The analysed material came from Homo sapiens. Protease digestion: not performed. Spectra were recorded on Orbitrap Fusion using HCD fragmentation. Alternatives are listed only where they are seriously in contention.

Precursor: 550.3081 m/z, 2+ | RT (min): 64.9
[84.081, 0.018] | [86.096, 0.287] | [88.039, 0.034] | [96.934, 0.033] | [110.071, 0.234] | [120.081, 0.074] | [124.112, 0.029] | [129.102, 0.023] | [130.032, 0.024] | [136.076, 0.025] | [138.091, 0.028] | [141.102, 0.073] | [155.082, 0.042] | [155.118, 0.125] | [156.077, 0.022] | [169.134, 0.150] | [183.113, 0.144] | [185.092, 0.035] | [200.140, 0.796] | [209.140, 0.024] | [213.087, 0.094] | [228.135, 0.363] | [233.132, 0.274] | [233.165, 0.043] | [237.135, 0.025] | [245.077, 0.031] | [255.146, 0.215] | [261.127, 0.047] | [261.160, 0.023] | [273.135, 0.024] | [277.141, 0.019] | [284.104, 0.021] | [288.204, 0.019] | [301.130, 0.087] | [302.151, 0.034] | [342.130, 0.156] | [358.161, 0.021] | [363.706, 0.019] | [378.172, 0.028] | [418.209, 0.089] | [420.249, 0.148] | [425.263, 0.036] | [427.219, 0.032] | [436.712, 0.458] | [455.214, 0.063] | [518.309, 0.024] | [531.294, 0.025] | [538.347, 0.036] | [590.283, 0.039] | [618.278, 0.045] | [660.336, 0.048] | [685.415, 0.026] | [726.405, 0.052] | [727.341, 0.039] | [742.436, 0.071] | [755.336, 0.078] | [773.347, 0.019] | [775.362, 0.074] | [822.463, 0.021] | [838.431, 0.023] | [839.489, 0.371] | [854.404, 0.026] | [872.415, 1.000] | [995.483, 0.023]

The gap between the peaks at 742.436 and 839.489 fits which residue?
The gap equals 97.053 and corresponds to proline (P), which has a residue mass of 97.053.

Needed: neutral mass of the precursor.
1098.602 Da, from (m/z − 1.00728) × 2.

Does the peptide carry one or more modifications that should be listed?
Yep: oxidation on M1.

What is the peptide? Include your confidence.
M[+15.9949]LPGFLHRL [99%]

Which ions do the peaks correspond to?
immonium L/I 86.096 | immonium H 110.071 | immonium F 120.081 | a2 233.132 | b2 261.127 | y4-NH3++ 261.160 | y2 288.204 | int PGF 302.151 | y7++ 420.249 | y3 425.263 | prec-CH4SO++ 518.309 | y4 538.347 | y5 685.415 | y6 742.436 | y7-NH3 822.463 | y7 839.489
Apparently also in the isolation window: NLPDEIYHV/2 at m/z 550.28, with b2 228.135 | y2 255.146 | y3 418.209 | y4 531.294 | y5 660.336 | y6 775.362 | y7 872.415